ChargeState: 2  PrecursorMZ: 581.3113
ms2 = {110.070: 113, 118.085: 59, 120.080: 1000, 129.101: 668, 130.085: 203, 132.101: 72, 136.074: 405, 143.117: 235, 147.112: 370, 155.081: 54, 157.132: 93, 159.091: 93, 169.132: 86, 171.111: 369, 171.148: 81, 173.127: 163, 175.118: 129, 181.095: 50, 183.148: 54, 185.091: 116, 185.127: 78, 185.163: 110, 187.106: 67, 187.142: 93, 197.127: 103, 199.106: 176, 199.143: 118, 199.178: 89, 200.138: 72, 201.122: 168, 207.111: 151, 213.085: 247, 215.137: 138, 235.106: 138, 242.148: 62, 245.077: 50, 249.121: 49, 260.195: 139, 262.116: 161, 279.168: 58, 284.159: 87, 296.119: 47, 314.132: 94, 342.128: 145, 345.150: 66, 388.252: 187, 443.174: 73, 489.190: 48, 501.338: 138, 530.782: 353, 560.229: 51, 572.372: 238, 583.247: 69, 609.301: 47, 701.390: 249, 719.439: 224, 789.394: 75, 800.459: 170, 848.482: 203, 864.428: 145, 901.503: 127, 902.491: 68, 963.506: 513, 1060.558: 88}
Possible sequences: {"TPDEFALGALK": "very strong"}
Mods: none
Chemical formula: C53H84N12O17
Mass error: +0.3 ppm
Matched intensity: 59%
Measured neutral mass: 1160.608 Da
Stretches of unproven order: G8-A9
Fragment ions: 120.080 = immonium F; 129.101 = y1-H2O; 130.085 = y1-NH3; 147.112 = y1; 157.132 = AL-CO internal; 171.111 = a2; 181.095 = b2-H2O; 185.091 = PD-CO internal; 185.127 = AL internal; 199.106 = b2; 213.085 = PD internal; 242.148 = ALG internal; 245.077 = DE internal; 260.195 = y2; 296.119 = b3-H2O; 314.132 = b3; 342.128 = PDE internal; 388.252 = y4; 443.174 = b4; 489.190 = PDEF internal; 501.338 = y5; 530.782 = y10 2+; 560.229 = PDEFA internal; 572.372 = y6; 719.439 = y7; 848.482 = y8; 963.506 = y9; 1060.558 = y10

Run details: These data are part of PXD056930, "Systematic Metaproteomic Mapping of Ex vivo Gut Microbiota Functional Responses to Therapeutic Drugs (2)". The study tests how 312 therapeutic compounds affect the metaproteomes of six ex vivo cultured human gut microbiota, looking at functional redundancy and antimicrobial resistance proteins. This deposit holds two label-free runs from the drug-screen plates. Sample details: organism: human gut metagenome; material: feces (ex vivo cultured gut microbiota). Cleavage enzyme: trypsin. How were the spectra acquired? On Orbitrap Exploris 480, using HCD.